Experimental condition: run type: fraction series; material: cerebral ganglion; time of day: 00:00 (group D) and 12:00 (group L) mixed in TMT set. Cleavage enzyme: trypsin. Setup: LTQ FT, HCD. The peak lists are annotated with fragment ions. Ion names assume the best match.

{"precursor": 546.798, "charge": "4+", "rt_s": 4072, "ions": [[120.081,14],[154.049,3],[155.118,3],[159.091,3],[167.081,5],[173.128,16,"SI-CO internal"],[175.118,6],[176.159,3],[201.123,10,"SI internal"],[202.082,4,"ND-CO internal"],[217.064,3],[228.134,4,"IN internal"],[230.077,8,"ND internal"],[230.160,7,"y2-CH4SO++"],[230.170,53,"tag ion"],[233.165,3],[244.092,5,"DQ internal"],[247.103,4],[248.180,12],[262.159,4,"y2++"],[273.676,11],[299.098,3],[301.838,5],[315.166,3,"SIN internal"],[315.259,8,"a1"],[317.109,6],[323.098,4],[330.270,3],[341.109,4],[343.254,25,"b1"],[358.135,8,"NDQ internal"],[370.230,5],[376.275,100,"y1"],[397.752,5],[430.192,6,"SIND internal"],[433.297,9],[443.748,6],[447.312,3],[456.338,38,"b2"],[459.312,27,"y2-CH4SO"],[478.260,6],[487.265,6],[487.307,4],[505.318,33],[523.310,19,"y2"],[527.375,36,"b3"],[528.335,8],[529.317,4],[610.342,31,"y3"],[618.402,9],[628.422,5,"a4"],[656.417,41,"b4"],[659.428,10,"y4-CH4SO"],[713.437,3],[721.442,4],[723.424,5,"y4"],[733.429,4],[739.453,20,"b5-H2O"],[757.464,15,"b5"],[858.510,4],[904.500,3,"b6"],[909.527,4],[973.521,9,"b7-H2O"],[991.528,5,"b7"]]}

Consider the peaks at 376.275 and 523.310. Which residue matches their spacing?
The difference is 147.035, which corresponds to methionine (M) with oxidation, residue mass 147.035.

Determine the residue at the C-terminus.
K = lysine.

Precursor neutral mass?
Neutral mass: 2183.163 Da; formula: (m/z − 1.00728) × 4.

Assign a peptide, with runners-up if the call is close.
#1 (+229.16)-ILAETM(+15.99)SINDQLSM(+15.99)K(+229.16) | confident, 99%